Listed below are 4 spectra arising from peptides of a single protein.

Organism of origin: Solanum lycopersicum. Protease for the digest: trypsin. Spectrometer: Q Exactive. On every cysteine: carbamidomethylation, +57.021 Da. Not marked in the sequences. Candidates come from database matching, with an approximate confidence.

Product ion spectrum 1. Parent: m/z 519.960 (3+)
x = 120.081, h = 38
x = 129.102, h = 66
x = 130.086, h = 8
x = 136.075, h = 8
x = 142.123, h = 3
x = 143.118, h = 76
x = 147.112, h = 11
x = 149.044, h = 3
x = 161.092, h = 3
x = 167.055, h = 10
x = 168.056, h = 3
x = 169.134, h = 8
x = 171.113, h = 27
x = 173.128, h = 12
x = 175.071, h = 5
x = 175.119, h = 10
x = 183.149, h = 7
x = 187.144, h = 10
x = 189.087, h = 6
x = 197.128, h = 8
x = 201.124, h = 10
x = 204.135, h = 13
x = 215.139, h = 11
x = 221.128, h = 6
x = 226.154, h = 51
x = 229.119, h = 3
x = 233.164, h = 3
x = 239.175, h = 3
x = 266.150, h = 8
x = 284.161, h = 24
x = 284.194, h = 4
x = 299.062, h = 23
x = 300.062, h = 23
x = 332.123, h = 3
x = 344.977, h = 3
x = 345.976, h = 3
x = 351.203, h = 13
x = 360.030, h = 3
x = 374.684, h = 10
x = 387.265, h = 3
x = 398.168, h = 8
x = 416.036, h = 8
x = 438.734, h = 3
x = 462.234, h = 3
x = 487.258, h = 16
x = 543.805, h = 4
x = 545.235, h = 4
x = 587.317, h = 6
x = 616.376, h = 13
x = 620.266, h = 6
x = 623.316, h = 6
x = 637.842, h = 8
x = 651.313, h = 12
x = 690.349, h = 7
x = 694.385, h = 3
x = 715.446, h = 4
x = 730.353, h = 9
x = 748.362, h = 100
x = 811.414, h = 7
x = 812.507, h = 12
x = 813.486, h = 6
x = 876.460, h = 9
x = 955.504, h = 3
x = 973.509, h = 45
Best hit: GILTSLPKPGGGEFGK (prob. 99%)
Annotation: y1 +K = 147.112, y2 +G = 204.135, y3 +F = 351.203, y7 = 651.313, y8 +P = 748.362, y8++ = 374.684, y9 +K = 876.460, y9++ = 438.734, y10 +P = 973.509, y10++ = 487.258, y11++ +L = 543.805, y12++ +S = 587.317, y13++ +T = 637.842, y14++ +L = 694.385, b2 +GI = 171.113, b3 +L = 284.194, y1-H2O = 129.102, y1-NH3 = 130.086, y4-H2O = 462.234, y8-H2O = 730.353, y10-H2O = 955.504, a2 = 143.118, int TS-CO = 161.092, int SL-CO = 173.128, int LT-CO = 187.144, int TS = 189.087, int LT-H2O = 197.128, int SL = 201.124, int LT = 215.139, int PK = 226.154, int PGGGE = 398.168, int PGGGEF = 545.235, Imm-F = 120.081

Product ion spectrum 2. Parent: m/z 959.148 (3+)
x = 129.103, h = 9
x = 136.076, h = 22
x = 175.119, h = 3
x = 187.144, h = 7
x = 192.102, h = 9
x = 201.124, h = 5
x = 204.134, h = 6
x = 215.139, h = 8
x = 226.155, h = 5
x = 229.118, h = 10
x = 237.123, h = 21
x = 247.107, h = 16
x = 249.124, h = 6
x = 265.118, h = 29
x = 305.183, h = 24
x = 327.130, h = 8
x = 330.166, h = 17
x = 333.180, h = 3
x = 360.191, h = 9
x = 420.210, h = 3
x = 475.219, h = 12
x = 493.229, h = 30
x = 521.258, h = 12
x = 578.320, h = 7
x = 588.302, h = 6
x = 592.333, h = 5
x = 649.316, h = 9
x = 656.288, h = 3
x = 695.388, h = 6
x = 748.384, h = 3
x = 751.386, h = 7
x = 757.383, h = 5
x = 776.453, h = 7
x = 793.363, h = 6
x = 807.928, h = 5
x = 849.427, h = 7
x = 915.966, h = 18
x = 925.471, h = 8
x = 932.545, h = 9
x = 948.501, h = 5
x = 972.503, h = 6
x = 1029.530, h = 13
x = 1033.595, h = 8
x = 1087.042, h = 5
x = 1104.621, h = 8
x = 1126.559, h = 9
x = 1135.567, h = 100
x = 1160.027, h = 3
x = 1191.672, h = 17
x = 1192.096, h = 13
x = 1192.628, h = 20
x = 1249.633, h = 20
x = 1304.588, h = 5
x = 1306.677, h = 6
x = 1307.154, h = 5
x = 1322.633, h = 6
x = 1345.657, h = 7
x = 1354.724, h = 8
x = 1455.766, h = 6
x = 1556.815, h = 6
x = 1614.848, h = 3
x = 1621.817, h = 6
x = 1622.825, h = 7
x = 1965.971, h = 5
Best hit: YTIDLPDNISEIRPGQDVTVQTDTGK (prob. 99%)
Annotation: y2 +GK = 204.134, y3 +T = 305.183, y4 +D = 420.210, y5 +T = 521.258, y6 +Q = 649.316, y7 +V = 748.384, y8 +T = 849.427, y9 +V = 948.501, y13 = 1345.657, y14++ +R = 751.386, y15 +I = 1614.848, y15++ = 807.928, y17++ +SE = 915.966, y18++ +I = 972.503, y19++ +N = 1029.530, y20++ +D = 1087.042, y21++ +P = 1135.567, y23++ +DL = 1249.633, b2 +YT = 265.118, b4 +ID = 493.229, y1-H2O = 129.103, y21-H2O++ = 1126.559, b2-H2O = 247.107, b3-H2O = 360.191, b4-H2O = 475.219, b5-H2O = 588.302, b13-NH3++ = 757.383, a2 = 237.123, int TI-CO = 187.144, int IS = 201.124, int TI = 215.139, int ID = 229.118, int PDN = 327.130, int TID = 330.166, int PDNISE = 656.288, Imm-Y = 136.076

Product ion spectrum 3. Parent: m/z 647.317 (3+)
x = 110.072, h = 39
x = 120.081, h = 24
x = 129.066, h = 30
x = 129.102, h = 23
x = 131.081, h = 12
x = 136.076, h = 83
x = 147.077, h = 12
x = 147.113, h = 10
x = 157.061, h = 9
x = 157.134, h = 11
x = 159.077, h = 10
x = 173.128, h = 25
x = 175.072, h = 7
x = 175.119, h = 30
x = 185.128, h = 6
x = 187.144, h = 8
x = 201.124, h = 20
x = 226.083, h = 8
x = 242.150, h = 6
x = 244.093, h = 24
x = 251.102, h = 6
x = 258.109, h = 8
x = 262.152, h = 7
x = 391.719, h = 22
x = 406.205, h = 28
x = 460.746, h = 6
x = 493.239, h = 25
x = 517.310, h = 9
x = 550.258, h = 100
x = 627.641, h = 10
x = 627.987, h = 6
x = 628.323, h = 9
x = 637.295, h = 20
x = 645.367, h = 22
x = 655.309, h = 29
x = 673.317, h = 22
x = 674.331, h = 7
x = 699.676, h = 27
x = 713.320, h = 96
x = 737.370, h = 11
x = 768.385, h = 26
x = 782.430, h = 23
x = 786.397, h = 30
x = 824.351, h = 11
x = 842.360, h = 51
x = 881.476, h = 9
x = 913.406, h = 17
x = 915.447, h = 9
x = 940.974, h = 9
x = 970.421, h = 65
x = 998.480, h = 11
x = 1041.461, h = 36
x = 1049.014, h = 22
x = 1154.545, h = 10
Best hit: SAGQDTIILAGAEYGSGSSR (prob. 99%)
Annotation: y1 +R = 175.119, y2 +S = 262.152, y4 +GS = 406.205, y5 +S = 493.239, y6 +G = 550.258, y7 +Y = 713.320, y8 +E = 842.360, y9 +A = 913.406, y10 +G = 970.421, y11 +A = 1041.461, y12 +L = 1154.545, b2 +SA = 159.077, b7 = 673.317, b8 +I = 786.397, y8-H2O = 824.351, b7-H2O = 655.309, b8-H2O = 768.385, b9-H2O = 881.476, a2 = 131.081, int AG = 129.066, int SS-CO = 147.077, int SS-H2O = 157.061, int LA-CO = 157.134, int SS = 175.072, int LA = 185.128, int LAG = 242.150, int QD = 244.093, int GAE = 258.109, Imm-Y = 136.076

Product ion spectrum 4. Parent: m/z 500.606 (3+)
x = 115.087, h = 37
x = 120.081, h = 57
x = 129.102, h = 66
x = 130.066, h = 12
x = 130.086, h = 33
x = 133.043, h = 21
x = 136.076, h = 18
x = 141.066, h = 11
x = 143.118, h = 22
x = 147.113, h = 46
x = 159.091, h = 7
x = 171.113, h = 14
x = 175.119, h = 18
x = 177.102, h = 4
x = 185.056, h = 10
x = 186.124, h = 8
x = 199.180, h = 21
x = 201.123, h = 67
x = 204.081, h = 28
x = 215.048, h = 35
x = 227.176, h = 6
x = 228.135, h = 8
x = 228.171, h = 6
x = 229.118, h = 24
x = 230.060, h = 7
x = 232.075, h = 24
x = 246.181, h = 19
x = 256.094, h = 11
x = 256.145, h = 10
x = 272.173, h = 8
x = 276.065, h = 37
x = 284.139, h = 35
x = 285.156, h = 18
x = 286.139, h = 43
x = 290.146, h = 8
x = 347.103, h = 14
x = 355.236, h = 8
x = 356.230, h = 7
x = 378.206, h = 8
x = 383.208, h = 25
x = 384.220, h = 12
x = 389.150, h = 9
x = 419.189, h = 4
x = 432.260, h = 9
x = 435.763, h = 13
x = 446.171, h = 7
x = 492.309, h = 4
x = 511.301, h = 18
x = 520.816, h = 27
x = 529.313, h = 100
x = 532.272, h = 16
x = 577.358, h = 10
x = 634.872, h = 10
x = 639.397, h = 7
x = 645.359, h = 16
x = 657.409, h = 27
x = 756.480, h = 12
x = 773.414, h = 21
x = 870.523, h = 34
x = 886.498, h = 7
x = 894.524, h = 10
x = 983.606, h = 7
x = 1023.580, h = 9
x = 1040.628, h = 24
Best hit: ACDLGLNVKPWVK (prob. 99%)
Annotation: y1 +K = 147.113, y2 +V = 246.181, y3 +W = 432.260, y4 +P = 529.313, y5 +K = 657.409, y6 +V = 756.480, y7 +N = 870.523, y7++ = 435.763, y8 +L = 983.606, y8++ = 492.309, y9 +G = 1040.628, y9++ = 520.816, y10++ +L = 577.358, y11++ +D = 634.872, b2 +AC = 232.075, b3 +D = 347.103, y1-H2O = 129.102, y1-NH3 = 130.086, y2-H2O = 228.171, y4-H2O = 511.301, a2 = 204.081, int GLN = 285.156, int DLG = 286.139, int PWV = 383.208, int CDL = 389.150, int CDLG = 446.171, Imm-C(cam) = 133.043, Imm-W = 159.091

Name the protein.
Aconitate hydratase (LOC101248455, A0A3Q7J2T1).

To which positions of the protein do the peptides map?
GILTSLPKPGGGEFGK (92-107), ACDLGLNVKPWVK (543-555), SAGQDTIILAGAEYGSGSSR (849-868), YTIDLPDNISEIRPGQDVTVQTDTGK (923-948).

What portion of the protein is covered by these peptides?
They account for 75 of the protein's 981 residues (8%).